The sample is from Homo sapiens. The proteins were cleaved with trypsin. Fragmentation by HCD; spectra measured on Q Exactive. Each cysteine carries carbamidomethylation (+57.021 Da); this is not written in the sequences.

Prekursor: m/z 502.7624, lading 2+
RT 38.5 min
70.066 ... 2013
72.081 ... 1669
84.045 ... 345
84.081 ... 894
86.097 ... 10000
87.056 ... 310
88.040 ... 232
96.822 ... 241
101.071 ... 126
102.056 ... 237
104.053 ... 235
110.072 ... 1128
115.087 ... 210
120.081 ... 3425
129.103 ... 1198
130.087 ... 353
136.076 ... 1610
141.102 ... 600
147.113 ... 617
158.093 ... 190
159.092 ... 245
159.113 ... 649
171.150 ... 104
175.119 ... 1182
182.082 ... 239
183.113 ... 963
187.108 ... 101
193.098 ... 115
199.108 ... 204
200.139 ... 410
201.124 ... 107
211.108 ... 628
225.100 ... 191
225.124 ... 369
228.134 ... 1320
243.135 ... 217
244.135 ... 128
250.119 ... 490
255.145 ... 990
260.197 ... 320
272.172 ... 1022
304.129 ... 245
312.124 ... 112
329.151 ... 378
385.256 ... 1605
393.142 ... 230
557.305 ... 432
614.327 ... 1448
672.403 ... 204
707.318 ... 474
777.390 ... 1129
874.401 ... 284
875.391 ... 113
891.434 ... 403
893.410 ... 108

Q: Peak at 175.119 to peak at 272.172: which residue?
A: Peak-to-peak difference 97.053; matches proline (P), residue mass 97.053.

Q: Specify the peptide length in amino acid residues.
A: Its length is 9 residues.

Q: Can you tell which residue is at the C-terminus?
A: R = arginine.

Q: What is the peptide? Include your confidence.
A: INYGGDIPR [very strong]

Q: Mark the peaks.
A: 86.097 is L/I immonium, 70.066 is P immonium, 136.076 is Y immonium, 385.256 is y3, 614.327 is y6, 228.134 is b2, 175.119 is y1, 777.390 is y7, 272.172 is y2, 255.145 is y2-NH3, 211.108 is b2-NH3, 557.305 is y5, 200.139 is a2, 891.434 is y8, 87.056 is N immonium, 874.401 is y8-NH3, 88.040 is D immonium, 393.142 is internal YGGD, 158.093 is y1-NH3

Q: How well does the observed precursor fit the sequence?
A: The calculated m/z comes out at 502.7616, for an error of +1.5 ppm.